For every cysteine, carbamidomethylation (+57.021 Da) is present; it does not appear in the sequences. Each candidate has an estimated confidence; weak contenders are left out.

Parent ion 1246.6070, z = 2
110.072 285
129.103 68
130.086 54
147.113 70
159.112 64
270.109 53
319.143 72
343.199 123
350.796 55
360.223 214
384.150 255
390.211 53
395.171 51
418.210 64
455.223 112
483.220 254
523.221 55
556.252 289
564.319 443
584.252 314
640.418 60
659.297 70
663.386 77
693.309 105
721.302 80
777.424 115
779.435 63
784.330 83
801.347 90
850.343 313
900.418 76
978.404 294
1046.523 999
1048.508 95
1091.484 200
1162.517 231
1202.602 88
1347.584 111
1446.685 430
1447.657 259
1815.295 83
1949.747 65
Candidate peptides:
1. SVEMHHEQLAQGVPGDNVGFNVK [99%]
Monoisotopic mass: 2491.1914 Da | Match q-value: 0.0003 | Taxon: Neurospora crassa | Precursor neutral mass: 2491.199 Da
Fragment annotation:
110.072 285 imm(H)
129.103 68 y1-H2O
130.086 54 y1-NH3
147.113 70 y1
159.112 64 a2
270.109 53 internal PGD
319.143 72 ?
343.199 123 y3-NH3
350.796 55 ?
360.223 214 y3
384.150 255 internal PGDN
390.211 53 ?
395.171 51 ?
418.210 64 internal NVGF
455.223 112 ?
483.220 254 internal PGDNV
523.221 55 ?
556.252 289 a5
564.319 443 y5
584.252 314 b5
640.418 60 ?
659.297 70 ?
663.386 77 y6
693.309 105 a6
721.302 80 b6
777.424 115 y7
779.435 63 ?
784.330 83 ?
801.347 90 ?
850.343 313 b7
900.418 76 ?
978.404 294 b8
1046.523 999 y10
1048.508 95 ?
1091.484 200 b9
1162.517 231 b10
1202.602 88 y12
1347.584 111 ?
1446.685 430 b13
1447.657 259 ?
1815.295 83 ?
1949.747 65 ?

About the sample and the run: In terms of species, the sample is from Neurospora crassa. Enzyme: trypsin. Spectrometer: Q Exactive.